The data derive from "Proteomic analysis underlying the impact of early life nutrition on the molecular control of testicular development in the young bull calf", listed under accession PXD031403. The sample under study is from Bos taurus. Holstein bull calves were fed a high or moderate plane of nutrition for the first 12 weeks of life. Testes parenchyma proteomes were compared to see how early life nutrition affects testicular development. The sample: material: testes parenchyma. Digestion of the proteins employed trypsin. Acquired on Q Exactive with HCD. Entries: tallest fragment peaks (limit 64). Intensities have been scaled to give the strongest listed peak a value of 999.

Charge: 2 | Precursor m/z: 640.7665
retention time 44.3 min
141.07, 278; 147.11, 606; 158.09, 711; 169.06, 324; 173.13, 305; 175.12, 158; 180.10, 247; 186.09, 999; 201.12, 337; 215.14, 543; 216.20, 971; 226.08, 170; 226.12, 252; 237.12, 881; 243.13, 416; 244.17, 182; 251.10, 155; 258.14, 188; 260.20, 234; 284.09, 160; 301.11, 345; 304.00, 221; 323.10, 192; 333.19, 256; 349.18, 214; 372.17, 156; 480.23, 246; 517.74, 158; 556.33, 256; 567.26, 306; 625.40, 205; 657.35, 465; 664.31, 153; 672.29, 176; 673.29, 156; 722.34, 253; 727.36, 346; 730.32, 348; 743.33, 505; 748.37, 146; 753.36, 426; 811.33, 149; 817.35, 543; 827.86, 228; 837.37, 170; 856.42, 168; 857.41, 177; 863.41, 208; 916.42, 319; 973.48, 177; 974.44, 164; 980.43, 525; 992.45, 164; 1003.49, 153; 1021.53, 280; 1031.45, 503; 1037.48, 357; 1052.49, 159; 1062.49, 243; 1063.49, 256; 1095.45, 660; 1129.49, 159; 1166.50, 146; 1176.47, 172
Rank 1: NADYSYSM[Oxidation]WK
Estimated confidence: firm, 99%
Calculated mass: 1279.5179 Da
Error: +0.4 ppm
Explained intensity: 37%
Bond coverage: 8 of 9
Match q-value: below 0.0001
Protein: Complement component 5 (C5, A0A0F6QMJ3)
Position in protein: 1061-1070
Taxon: Bos taurus
Neutral mass: 1279.518 Da
Residues whose order the peaks leave open: N1-A2
Annotation: 186.09 b2+, 158.09 a2+, 1095.45 y8+, 147.11 y1+, 817.35 y6+, 980.43 y7+, 1031.45 y8-CH4SO+, 753.36 y6-CH4SO+, 730.32 y5+, 301.11 b3+, 169.06 b2-NH3+, 916.42 y7-CH4SO+, 567.26 y4+, 333.19 y2+, 480.23 y3+, 284.09 b3-NH3+